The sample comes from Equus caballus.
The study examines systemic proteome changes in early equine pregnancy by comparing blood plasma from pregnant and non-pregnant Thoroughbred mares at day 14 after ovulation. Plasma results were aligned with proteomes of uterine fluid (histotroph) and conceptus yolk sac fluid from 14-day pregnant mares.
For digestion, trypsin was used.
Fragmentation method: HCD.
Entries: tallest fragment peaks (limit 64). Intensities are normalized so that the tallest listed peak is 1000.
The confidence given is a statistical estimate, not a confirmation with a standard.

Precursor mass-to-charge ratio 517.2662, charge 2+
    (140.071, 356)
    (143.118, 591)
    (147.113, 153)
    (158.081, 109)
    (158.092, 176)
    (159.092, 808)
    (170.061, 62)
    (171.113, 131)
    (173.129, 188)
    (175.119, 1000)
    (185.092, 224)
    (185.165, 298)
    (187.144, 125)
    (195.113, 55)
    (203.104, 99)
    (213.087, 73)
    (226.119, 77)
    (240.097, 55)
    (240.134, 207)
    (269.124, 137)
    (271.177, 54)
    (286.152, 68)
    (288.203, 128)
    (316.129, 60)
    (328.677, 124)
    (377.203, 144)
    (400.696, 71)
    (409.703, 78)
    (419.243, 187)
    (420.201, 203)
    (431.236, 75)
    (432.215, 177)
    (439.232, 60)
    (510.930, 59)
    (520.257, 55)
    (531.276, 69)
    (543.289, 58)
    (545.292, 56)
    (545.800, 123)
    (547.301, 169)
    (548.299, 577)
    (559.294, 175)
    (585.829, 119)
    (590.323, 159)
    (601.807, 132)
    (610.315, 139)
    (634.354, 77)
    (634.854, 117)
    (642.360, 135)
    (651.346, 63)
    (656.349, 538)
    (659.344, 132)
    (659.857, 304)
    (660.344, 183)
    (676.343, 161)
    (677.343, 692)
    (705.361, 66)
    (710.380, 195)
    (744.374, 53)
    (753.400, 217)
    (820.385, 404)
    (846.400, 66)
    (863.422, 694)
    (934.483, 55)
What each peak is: 143.118 a2, 158.092 y1-NH3, 159.092 imm W, 171.113 b2, 175.119 y1, 316.129 int(WE), 420.201 y3, 432.215 y6^2+, 531.276 y4-NH3, 548.299 y4, 677.343 y5, 846.400 y6-NH3, 863.422 y6
Peptide call: AVWEKNMR (confidence 99%)
Modified residues: none | Chemical formula: C45H72N14O12S | Precursor error: +0.4 ppm | Intensity explained: 42% | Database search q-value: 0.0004 | Observed mass: 1032.518 Da | Order taken from the database: A1-V2, N6-M7